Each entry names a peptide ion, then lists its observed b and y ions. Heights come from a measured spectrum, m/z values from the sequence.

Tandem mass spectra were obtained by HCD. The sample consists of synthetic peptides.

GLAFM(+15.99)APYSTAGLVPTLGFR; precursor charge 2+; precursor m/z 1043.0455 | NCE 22
• 175.12 (Intensität 50) (y1)
• 379.21 (Intensität 60) (y3)
• 536.25 (Intensität 70) (b5)
• 607.29 (Intensität 460) (b6)
• 690.39 (Intensität 999) (y6)
• 789.46 (Intensität 210) (y7)
• 848.94 (Intensität 130) (y16^2+)
• 867.41 (Intensität 40) (b8)
• 922.47 (Intensität 150) (y17^2+)
• 957.99 (Intensität 60) (y18^2+)
• 959.57 (Intensität 210) (y9)
• 1030.60 (Intensität 120) (y10)
• 1126.52 (Intensität 140) (b11)
• 1131.65 (Intensität 60) (y11)
• 1218.68 (Intensität 150) (y12)
• 1296.63 (Intensität 70) (b13)
• 1395.70 (Intensität 569) (b14)
• 1478.80 (Intensität 659) (y14)
• 1549.84 (Intensität 200) (y15)
• 1706.88 (Intensität 60) (b17)

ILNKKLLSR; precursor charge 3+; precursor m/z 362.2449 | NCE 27
• 175.12 (Intensität 50) (y1)
• 227.18 (Intensität 40) (b2)
• 262.15 (Intensität 90) (y2)
• 308.71 (Intensität 20) (y5^2+)
• 372.76 (Intensität 140) (y6^2+)
• 375.24 (Intensität 210) (y3)
• 429.78 (Intensität 480) (y7^2+)
• 486.32 (Intensität 999) (y8^2+)
• 488.32 (Intensität 310) (y4)
• 597.41 (Intensität 50) (b5)
• 616.41 (Intensität 370) (y5)
• 710.49 (Intensität 20) (b6)
• 744.51 (Intensität 100) (y6)
• 858.55 (Intensität 20) (y7)

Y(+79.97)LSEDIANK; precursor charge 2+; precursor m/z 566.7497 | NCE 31
• 147.11 (Intensität 70) (y1)
• 261.16 (Intensität 160) (y2)
• 332.19 (Intensität 190) (y3)
• 357.12 (Intensität 170) (b2)
• 444.15 (Intensität 50) (b3)
• 445.28 (Intensität 100) (y4)
• 560.30 (Intensität 150) (y5)
• 689.35 (Intensität 140) (y6)
• 776.38 (Intensität 999) (y7)
• 889.46 (Intensität 70) (y8)

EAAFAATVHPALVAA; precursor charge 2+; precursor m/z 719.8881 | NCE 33
• 161.09 (Intensität 719) (y2)
• 201.09 (Intensität 999) (b2)
• 260.16 (Intensität 60) (y3)
• 272.12 (Intensität 959) (b3)
• 419.19 (Intensität 170) (b4)
• 490.23 (Intensität 130) (b5)
• 541.33 (Intensität 360) (y6)
• 678.39 (Intensität 160) (y7)
• 777.46 (Intensität 90) (y8)
• 878.51 (Intensität 200) (y9)
• 898.44 (Intensität 130) (b9)
• 949.55 (Intensität 470) (y10)
• 1020.58 (Intensität 589) (y11)
• 1066.53 (Intensität 80) (b11)
• 1167.65 (Intensität 280) (y12)
• 1179.62 (Intensität 190) (b12)
• 1238.69 (Intensität 130) (y13)
• 1278.68 (Intensität 130) (b13)

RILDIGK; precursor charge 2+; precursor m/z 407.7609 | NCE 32
• 147.11 (Intensität 160) (y1)
• 204.13 (Intensität 290) (y2)
• 270.19 (Intensität 20) (b2)
• 317.22 (Intensität 170) (y3)
• 383.28 (Intensität 50) (b3)
• 498.30 (Intensität 999) (b4)
• 545.33 (Intensität 10) (y5)
• 611.39 (Intensität 80) (b5)
• 668.41 (Intensität 140) (b6)

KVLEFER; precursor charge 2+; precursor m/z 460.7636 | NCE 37
• 175.12 (Intensität 370) (y1)
• 228.17 (Intensität 50) (b2)
• 304.16 (Intensität 30) (y2)
• 341.25 (Intensität 10) (b3)
• 451.23 (Intensität 270) (y3)
• 580.27 (Intensität 220) (y4)
• 693.36 (Intensität 999) (y5)
• 792.43 (Intensität 559) (y6)

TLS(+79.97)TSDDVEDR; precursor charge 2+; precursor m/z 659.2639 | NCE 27
• 175.12 (Intensität 240) (y1)
• 215.14 (Intensität 629) (b2)
• 290.15 (Intensität 140) (y2)
• 382.14 (Intensität 90) (b3)
• 419.19 (Intensität 180) (y3)
• 518.26 (Intensität 190) (y4)
• 633.28 (Intensität 170) (y5)
• 748.31 (Intensität 330) (y6)
• 835.34 (Intensität 599) (y7)
• 936.39 (Intensität 410) (y8)
• 1103.39 (Intensität 999) (y9)

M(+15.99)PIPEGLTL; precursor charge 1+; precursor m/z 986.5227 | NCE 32
• 233.15 (Intensität 60) (y2)
• 245.10 (Intensität 270) (b2)
• 358.18 (Intensität 669) (b3)
• 403.26 (Intensität 10) (y4)
• 455.23 (Intensität 10) (b4)
• 584.27 (Intensität 40) (b5)
• 629.35 (Intensität 999) (y6)
• 641.30 (Intensität 20) (b6)
• 742.43 (Intensität 60) (y7)
• 754.38 (Intensität 40) (b7)
• 855.43 (Intensität 20) (b8)

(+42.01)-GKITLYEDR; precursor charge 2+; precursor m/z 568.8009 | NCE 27
• 175.12 (Intensität 90) (y1)
• 228.13 (Intensität 340) (b2)
• 290.15 (Intensität 110) (y2)
• 341.22 (Intensität 430) (b3)
• 419.19 (Intensität 80) (y3)
• 442.27 (Intensität 120) (b4)
• 455.24 (Intensität 10) (y7^2+)
• 519.28 (Intensität 110) (y8^2+)
• 555.35 (Intensität 70) (b5)
• 582.25 (Intensität 310) (y4)
• 695.34 (Intensität 250) (y5)
• 718.41 (Intensität 10) (b6)
• 796.38 (Intensität 999) (y6)
• 847.46 (Intensität 20) (b7)
• 909.47 (Intensität 390) (y7)
• 962.48 (Intensität 20) (b8)

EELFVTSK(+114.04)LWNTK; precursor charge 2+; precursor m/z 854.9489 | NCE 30
• 147.11 (Intensität 60) (y1)
• 248.16 (Intensität 100) (y2)
• 259.09 (Intensität 559) (b2)
• 362.20 (Intensität 210) (y3)
• 372.18 (Intensität 470) (b3)
• 519.24 (Intensität 170) (b4)
• 546.30 (Intensität 60) (y8^2+)
• 548.28 (Intensität 290) (y4)
• 595.83 (Intensität 30) (y9^2+)
• 618.31 (Intensität 50) (b5)
• 661.37 (Intensität 230) (y5)
• 669.36 (Intensität 50) (y10^2+)
• 719.36 (Intensität 30) (b6)
• 725.91 (Intensität 70) (y11^2+)
• 903.50 (Intensität 170) (y6)
• 990.54 (Intensität 410) (y7)
• 1091.58 (Intensität 999) (y8)
• 1190.65 (Intensität 529) (y9)
• 1337.72 (Intensität 260) (y10)
• 1450.81 (Intensität 30) (y11)

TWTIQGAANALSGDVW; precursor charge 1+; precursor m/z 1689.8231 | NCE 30
• 288.13 (Intensität 619) (b2)
• 389.18 (Intensität 450) (b3)
• 502.27 (Intensität 280) (b4)
• 630.32 (Intensität 270) (b5)
• 687.35 (Intensität 190) (b6)
• 758.38 (Intensität 210) (b7)
• 829.42 (Intensität 330) (b8)
• 943.46 (Intensität 230) (b9)
• 1014.50 (Intensität 999) (b10)

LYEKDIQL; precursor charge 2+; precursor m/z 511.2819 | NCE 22
• 132.10 (Intensität 320) (y1)
• 260.16 (Intensität 120) (y2)
• 277.15 (Intensität 539) (b2)
• 381.71 (Intensität 30) (b6^2+)
• 406.20 (Intensität 70) (b3)
• 445.73 (Intensität 709) (b7^2+)
• 454.74 (Intensität 50) (y7^2+)
• 488.27 (Intensität 20) (y4)
• 534.29 (Intensität 10) (b4)
• 616.37 (Intensität 120) (y5)
• 649.32 (Intensität 70) (b5)
• 745.41 (Intensität 999) (y6)
• 762.40 (Intensität 310) (b6)
• 890.46 (Intensität 549) (b7)
• 908.47 (Intensität 330) (y7)

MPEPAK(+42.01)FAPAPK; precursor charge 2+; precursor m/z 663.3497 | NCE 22
• 147.11 (Intensität 70) (y1)
• 229.10 (Intensität 140) (b2)
• 244.17 (Intensität 330) (y2)
• 315.20 (Intensität 20) (y3)
• 358.14 (Intensität 829) (b3)
• 412.26 (Intensität 220) (y4)
• 483.29 (Intensität 100) (y5)
• 484.78 (Intensität 410) (y9^2+)
• 549.30 (Intensität 270) (y10^2+)
• 597.83 (Intensität 879) (y11^2+)
• 630.36 (Intensität 210) (y6)
• 696.34 (Intensität 100) (b6)
• 843.41 (Intensität 70) (b7)
• 871.50 (Intensität 70) (y8)
• 914.44 (Intensität 170) (b8)
• 968.56 (Intensität 999) (y9)
• 1082.53 (Intensität 270) (b10)
• 1097.60 (Intensität 210) (y10)